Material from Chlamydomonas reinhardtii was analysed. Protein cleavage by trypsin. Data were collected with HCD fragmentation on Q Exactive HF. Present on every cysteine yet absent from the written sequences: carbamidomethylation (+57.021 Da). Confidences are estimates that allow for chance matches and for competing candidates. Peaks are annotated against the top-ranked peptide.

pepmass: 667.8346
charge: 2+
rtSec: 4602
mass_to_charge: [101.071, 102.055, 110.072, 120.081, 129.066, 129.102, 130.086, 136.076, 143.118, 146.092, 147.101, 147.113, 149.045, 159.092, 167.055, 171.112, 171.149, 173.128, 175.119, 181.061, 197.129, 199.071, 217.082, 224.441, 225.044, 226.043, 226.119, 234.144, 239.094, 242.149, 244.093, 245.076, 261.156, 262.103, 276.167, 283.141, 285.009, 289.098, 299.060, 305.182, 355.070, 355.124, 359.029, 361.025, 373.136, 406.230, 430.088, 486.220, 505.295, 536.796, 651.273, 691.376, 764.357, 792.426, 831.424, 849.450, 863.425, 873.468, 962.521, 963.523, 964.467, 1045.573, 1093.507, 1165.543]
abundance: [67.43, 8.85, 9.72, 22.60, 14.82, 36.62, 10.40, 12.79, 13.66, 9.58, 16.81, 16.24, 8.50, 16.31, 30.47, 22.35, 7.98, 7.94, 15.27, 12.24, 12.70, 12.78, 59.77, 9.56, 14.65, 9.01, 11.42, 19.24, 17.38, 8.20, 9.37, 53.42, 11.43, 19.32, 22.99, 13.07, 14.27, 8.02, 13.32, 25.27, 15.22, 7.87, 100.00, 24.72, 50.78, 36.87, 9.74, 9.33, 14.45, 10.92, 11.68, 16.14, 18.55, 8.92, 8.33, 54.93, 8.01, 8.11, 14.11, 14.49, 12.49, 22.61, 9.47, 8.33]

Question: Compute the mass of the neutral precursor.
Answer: 1333.655 Da, obtained as 2 × (m/z − 1.00728).

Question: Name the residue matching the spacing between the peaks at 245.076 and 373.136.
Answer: The gap is 128.060, which matches glutamine (Q), residue mass 128.059.

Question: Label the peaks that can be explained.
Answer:
- Imm-Q, 101.071
- a2, 217.082
- y8, 849.450
- b2, 245.076
- b3, 373.136
- y4, 406.230
- y1-18, 129.102
- y3, 305.182
- y2, 234.144
- Imm-W, 159.092
- y1, 147.113
- y6, 691.376
- y9 iso1, 963.523
- y5, 505.295
- y9, 962.521
- y10-18(2+), 536.796
- y1-17, 130.086
- b4, 486.220
- y7, 792.426
- Imm-E, 102.055
- b3-18, 355.124

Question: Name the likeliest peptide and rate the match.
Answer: {"DEQLGTWVTASK": "99%"}

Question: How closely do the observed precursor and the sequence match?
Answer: The theoretical value, m/z 667.8330, yields a relative error of +2.4 ppm.

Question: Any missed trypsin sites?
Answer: No site was missed.

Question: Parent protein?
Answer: Uncharacterized protein (CHLRE_08g362650v5, A0A2K3DGM1), residues 230 to 241 (shared; other genes: 1).